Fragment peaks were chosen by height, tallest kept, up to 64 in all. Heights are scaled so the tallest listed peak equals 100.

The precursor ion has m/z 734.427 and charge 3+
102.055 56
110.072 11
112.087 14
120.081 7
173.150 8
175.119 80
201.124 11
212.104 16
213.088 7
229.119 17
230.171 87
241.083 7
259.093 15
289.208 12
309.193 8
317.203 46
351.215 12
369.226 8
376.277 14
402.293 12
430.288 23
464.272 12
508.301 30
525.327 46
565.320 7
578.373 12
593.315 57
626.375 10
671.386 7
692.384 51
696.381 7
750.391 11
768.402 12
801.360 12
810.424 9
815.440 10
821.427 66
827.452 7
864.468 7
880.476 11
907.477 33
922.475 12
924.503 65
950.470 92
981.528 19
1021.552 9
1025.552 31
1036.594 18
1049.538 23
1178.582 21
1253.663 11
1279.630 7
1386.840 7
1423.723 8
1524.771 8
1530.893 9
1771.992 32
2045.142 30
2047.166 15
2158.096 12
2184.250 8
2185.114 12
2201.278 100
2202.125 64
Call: [TMT6plex]-SLPSSSQLK[TMT6plex]GSPQAISR, 0.90
Bonds covered: 5 of 16
From protein: Protein ELYS (AHCTF1, Q8WYP5)
Location: 1150-1166
Organism: Homo sapiens
Peak identities: 112.087 (imm. R-NH3), 175.119 (y1), 230.171 (cleaved tag), 289.208 (a1), 317.203 (b1), 402.293 (a2), 430.288 (b2), 671.386 (y6), 815.440 (y8), 1386.840 (b9), 1530.893 (b11), 1771.992 (y15), 2201.278 (prec)

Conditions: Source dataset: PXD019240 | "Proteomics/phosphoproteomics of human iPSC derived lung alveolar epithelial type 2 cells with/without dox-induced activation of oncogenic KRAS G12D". Derived from Homo sapiens. Experimental condition: strain: iPSC line with NKX2-1 GFP and SFTPC tdTomato reporters; material: iPSC-derived alveolar epithelial type 2 cells; genotype: doxycycline-inducible KRAS G12D in AAVS1; extract: whole proteome; tmt mix: doxycycline vs vehicle. Protein cleavage by trypsin. Source instrument: Q Exactive HF-X. Fragment m/z values are singly charged equivalents where a charge could be assigned, and as recorded otherwise.